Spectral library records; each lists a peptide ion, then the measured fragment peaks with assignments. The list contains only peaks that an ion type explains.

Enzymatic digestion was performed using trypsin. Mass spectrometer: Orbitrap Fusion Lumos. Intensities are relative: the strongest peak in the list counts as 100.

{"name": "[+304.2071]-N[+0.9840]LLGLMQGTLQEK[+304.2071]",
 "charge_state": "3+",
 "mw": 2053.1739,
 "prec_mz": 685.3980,
 "x": [214.154, 242.150, 258.108, 260.106, 305.213, 420.241, 451.318, 515.317, 533.323, 562.348, 580.361, 646.404, 690.407, 691.392, 703.429, 708.419, 788.520, 816.514, 821.506, 919.559, 947.549, 979.574],
 "abundance": [6, 9, 7, 15, 16, 38, 63, 13, 35, 11, 64, 26, 10, 31, 85, 51, 19, 100, 14, 8, 35, 14],
 "ann": ["internal-LQ-CO", "internal-LQ", "internal-QE", "internal-MQ", "cleaved tag", "b1+", "y1+", "b2-H2O+", "b2+", "y2-H2O+", "y2+", "b3+", "y3-H2O+", "y3-NH3+", "b4+", "y3+", "a5+", "b5+", "y4+", "a6+", "b6+", "y6+"]}
Conf.: 99%